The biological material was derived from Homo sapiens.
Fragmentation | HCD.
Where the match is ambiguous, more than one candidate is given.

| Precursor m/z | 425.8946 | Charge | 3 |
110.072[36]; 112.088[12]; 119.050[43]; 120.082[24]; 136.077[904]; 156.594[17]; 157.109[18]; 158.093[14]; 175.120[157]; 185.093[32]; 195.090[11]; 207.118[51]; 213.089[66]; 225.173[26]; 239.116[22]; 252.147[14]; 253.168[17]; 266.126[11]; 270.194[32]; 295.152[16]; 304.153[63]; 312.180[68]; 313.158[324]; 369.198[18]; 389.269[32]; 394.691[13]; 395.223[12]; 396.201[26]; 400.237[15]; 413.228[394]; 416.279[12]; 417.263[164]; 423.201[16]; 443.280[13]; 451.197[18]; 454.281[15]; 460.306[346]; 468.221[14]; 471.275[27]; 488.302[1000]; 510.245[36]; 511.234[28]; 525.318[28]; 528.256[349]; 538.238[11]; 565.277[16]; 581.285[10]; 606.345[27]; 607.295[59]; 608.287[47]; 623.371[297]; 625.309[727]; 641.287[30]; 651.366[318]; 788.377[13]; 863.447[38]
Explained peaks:
b4: 488.302
imm. Y: 136.077
y5: 625.309
y3: 413.228
y4: 528.256
a4: 460.306
y5^2+: 313.158
b5: 651.366
a5: 623.371
b3: 417.263
y1: 175.120
y2: 312.180
PD internal: 213.089
y5-18^2+: 304.153
y5-18: 607.295
y3^2+: 207.118
y5-17: 608.287
b7: 863.447
imm. H: 110.072
y4-18: 510.245
a3: 389.269
PD-28 internal: 185.093
b2: 270.194
y4-17: 511.234
b4-17: 471.275
y3-17: 396.201
imm. F: 120.082
TH internal: 239.116
PDTH internal: 451.197
y1-18: 157.109
b2-17: 253.168
y2^2+: 156.594
y2-17: 295.152
b3-17: 400.237
y1-17: 158.093
y6^2+: 394.691
y6: 788.377
imm. R-17: 112.088
Candidate sequences:
* RLFAYPDTHR (99%)
PTMs: none
Monoisotopic mass: 1274.6520 Da
Intensity explained: 95%
Bonds covered: 8 of 9